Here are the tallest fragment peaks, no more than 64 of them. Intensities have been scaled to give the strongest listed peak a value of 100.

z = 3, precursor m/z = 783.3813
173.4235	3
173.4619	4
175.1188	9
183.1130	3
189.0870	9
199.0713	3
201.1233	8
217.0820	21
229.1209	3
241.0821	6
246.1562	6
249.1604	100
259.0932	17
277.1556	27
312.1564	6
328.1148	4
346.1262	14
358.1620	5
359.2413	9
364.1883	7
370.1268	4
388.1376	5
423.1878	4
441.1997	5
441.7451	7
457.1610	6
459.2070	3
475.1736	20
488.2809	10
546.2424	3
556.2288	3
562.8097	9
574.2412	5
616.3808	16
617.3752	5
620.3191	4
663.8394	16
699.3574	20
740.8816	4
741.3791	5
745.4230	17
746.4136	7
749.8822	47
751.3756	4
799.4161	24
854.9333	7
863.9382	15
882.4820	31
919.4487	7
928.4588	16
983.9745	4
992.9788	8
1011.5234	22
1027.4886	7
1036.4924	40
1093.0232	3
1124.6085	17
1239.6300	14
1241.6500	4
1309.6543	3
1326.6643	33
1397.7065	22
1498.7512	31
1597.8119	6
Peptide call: YLSEEEVTASDLEHEKEIAR 0.99
Mods: none
Formula: C100H158N26O39
Calculated monoisotopic mass: 2347.1179 Da
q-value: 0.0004
From protein: Elongation factor Ts (tsf, Q8R600)
Location: 196-215
Taxon: Fusobacterium nucleatum
Precursor neutral mass: 2347.122 Da
Stretches of unproven order: Y1-L2
Fragment assignments: y1 at 175.1188; internal-LS-H2O at 183.1130; internal-SE-CO at 189.0870; internal-SE-H2O at 199.0713; internal-LS at 201.1233; internal-SE at 217.0820; internal-EV at 229.1209; internal-EE-H2O at 241.0821; y2 at 246.1562; a2 at 249.1604; internal-EE at 259.0932; b2 at 277.1556; internal-SEE-H2O at 328.1148; internal-SEE at 346.1262; internal-EEV at 358.1620; y3 at 359.2413; b3 at 364.1883; internal-EEE-H2O at 370.1268; internal-EEE at 388.1376; y7++ at 441.7451; internal-LSEE at 459.2070; y4 at 488.2809; y9++ at 562.8097; y5 at 616.3808; y10++ at 620.3191; y11++ at 663.8394; y12++ at 699.3574; y13-H2O++ at 740.8816; y13-H2O++ M+1 at 741.3791; y6 at 745.4230; y13++ at 749.8822; y14++ at 799.4161; y15-H2O++ at 854.9333; y15++ at 863.9382; y7 at 882.4820; y16-H2O++ at 919.4487; y16++ at 928.4588; y17-H2O++ at 983.9745; y17++ at 992.9788; y8 at 1011.5234; y18-H2O++ at 1027.4886; y18++ at 1036.4924; y9 at 1124.6085; y10 at 1239.6300; y11-NH3 at 1309.6543; y11 at 1326.6643; y12 at 1397.7065; y13 at 1498.7512; y14 at 1597.8119

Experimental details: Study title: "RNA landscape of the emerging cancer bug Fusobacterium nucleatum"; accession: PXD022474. Source species: Fusobacterium nucleatum subsp. nucleatum ATCC 23726. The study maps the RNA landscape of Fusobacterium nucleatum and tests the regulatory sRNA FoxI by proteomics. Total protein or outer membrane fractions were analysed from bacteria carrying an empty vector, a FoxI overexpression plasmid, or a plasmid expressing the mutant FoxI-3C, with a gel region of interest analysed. Experimental condition: strain: ATCC 23726. The proteins were cleaved with trypsin. Spectra from Orbitrap Fusion, fragmentation method HCD.